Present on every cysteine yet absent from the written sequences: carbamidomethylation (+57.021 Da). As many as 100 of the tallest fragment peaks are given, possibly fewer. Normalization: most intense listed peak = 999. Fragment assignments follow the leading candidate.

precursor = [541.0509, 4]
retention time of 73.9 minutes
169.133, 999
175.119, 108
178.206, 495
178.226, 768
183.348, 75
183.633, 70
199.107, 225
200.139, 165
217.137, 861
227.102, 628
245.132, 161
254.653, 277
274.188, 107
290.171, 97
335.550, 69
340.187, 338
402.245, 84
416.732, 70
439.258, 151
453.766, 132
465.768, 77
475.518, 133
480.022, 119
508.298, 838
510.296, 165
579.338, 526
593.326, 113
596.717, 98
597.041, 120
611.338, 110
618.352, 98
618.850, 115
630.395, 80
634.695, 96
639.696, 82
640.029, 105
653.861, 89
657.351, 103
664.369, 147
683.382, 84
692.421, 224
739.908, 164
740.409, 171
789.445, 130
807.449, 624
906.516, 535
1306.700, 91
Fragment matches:
175.119	y1 +R
274.188	y2 +V
508.298	y4 +PH
254.653	y4²⁺
579.338	y5 +A
290.171	y5²⁺
692.421	y6 +I
807.449	y7 +D
906.516	y8 +V
453.766	y8²⁺
618.352	y10²⁺ +SK[GG]
653.861	y11²⁺ +A
739.908	y13²⁺ +AT
789.445	y14²⁺ +V
639.696	y17³⁺ +PEI
480.022	y17⁴⁺
245.132	b2 +LM
683.382	b6
217.137	a2
199.107	int. PE-CO
227.102	int. PE
340.187	int. PEI
439.258	int. PEIV
510.296	int. PEIVA
611.338	int. PEIVAT
618.850	y10²⁺ 13C
640.029	y17³⁺ 13C
740.409	y13²⁺ 13C
Candidates:
  LMPEIVATASK[GG]VDIAPHVR (99%)
Chemical formula: C95H161N27O28S
Calculated monoisotopic mass: 2160.1725 Da
Mass error: +0.9 ppm
Cleavages seen: 12 of 18
Taxon: Homo sapiens
Residues whose order the peaks leave open: L1-M2, P3-I5, A7-T8, S10-K11, P16-H17

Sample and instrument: Sample source (organism): Homo sapiens. Experimental condition: strain: HEK293T; material: cells; genotype: mysterin RING finger and RZ finger mutant (H4014N/H4509A) overexpression; extract: K-ε-GG ubiquitin remnant peptide enrichment. Digestion enzyme: trypsin. Fragmentation was carried out by HCD, with Orbitrap Fusion Lumos as the instrument.